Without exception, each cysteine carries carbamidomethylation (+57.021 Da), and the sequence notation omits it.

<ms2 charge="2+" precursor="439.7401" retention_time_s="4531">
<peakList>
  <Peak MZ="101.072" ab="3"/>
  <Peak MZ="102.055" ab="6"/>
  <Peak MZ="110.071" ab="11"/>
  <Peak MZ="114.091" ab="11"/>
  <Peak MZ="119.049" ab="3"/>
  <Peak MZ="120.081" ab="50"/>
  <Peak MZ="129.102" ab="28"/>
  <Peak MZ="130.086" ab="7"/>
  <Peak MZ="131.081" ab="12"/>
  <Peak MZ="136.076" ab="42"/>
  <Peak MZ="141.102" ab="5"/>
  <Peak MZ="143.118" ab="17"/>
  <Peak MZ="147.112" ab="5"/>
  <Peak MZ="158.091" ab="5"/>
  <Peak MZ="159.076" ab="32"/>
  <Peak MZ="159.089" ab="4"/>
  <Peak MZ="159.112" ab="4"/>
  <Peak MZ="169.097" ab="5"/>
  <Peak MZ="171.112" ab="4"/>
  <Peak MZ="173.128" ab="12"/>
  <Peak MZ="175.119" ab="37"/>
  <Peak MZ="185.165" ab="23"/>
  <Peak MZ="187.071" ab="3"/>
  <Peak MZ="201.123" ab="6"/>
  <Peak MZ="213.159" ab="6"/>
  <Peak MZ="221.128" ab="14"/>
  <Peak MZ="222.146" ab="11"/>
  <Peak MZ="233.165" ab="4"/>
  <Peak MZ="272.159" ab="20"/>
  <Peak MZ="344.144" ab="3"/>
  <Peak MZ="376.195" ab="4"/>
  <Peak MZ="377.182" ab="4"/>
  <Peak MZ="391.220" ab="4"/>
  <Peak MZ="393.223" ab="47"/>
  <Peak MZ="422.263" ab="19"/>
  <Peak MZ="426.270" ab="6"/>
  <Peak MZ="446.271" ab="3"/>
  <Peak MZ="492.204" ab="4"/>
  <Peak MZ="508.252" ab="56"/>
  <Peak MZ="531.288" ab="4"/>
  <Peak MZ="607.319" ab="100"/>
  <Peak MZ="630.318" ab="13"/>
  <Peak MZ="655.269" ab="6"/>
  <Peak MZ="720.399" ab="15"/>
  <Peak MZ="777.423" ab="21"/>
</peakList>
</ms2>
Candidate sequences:
1. TGIVDFAR (0.99)
Molecular formula: C39H63N11O12
Monoisotopic mass: 877.4658 Da
Share of listed intensity explained: 64%
Bond coverage: 6 of 7
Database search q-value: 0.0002
Observed mass: 877.466 Da
Marked peaks: 120.081 Imm-F, 131.081 a2, 143.118 int GI-28, 158.091 y1-17, 159.076 b2, 171.112 int GI, 175.119 y1, 185.165 int IV-28, 213.159 int IV, 272.159 b3, 376.195 y3-17, 393.223 y3, 508.252 y4, 607.319 y5, 720.399 y6, 777.423 y7

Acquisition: Protein digestion was performed with trypsin. MS2 spectra: HCD, acquired on Q Exactive HF.